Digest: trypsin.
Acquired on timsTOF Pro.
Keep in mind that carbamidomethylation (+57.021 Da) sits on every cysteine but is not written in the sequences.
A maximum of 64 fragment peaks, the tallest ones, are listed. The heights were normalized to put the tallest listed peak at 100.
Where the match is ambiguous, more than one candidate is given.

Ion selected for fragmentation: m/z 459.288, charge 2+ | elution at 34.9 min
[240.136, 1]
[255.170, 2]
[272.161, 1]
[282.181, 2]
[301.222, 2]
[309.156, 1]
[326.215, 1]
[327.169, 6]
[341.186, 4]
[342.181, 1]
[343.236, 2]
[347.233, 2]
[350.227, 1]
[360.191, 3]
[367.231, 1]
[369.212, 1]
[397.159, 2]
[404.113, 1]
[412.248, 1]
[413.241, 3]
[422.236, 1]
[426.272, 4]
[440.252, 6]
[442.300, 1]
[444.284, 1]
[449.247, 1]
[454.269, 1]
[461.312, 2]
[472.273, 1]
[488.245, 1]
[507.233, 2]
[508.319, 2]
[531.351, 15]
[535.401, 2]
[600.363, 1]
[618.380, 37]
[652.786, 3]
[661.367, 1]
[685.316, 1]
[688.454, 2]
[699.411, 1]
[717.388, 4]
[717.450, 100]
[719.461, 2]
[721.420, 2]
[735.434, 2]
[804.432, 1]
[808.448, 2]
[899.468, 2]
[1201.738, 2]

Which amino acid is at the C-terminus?
Lysine (K)

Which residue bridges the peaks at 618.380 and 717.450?
Here the gap is 99.070, a match for valine (V) with its residue mass of 99.068.

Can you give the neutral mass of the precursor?
916.561 Da, found by subtracting 1.00728 from the m/z and multiplying the difference by 2.

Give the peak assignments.
347.233 [y(3)], 531.351 [y(5)], 618.380 [y(6)], 717.450 [y(7)], 442.300 [y(4)-18], 600.363 [y(6)-18], 350.227 [y(7)-18^2], 282.181 [b(3)-18], 369.212 [b(4)-18], 440.252 [b(5)-18], 272.161 [int SAI]

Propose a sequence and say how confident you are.
SIVSAISIK, 0.99

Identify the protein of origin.
DNA topoisomerase (ATP-hydrolyzing) (SAMN05444388_105218, A0A1M5P320), residues 295 to 303 (shared; other genes: 1).

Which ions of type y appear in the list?
y3, y5, y6 and y7.

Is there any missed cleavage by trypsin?
The peptide contains none.